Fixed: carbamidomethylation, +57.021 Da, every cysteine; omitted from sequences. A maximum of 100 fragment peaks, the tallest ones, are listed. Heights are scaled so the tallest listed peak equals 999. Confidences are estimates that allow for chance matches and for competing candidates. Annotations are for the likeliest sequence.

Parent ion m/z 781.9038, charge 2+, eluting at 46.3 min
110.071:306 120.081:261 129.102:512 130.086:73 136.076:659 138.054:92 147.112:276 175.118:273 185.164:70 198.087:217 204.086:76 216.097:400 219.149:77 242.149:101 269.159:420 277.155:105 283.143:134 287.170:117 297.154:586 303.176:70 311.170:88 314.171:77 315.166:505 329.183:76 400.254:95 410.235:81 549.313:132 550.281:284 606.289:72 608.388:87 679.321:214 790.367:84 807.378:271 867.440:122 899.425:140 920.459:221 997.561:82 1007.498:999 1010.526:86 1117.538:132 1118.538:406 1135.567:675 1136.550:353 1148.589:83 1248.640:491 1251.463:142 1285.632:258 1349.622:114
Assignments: y1 147.112; y5 550.281; y6 679.321; y7 807.378; y8 920.459; y9 1007.498; y11 1248.640; b3 216.097; b4 315.166; y1-H2O 129.102; y1-NH3 130.086; y10-H2O 1117.538; y10-NH3 1118.538; b3-H2O 198.087; b4-H2O 297.154; b5-H2O 410.235; a4 287.170; int IQ 242.149; int IQS-H2O 311.170; int IQS 329.183
Possible peptides:
- GGTVIQSIQESTNTK | almost certain
Modified residues: none | Bonds covered: 8 of 14 | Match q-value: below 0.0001 | Neutral mass: 1561.793 Da | Residues whose order the peaks leave open: G1-T3, I5-Q6, S11-T14

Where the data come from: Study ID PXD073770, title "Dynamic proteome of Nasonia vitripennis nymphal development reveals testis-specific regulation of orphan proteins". Source species: Nasonia vitripennis. Protease: trypsin. Spectrometer: Q Exactive HF.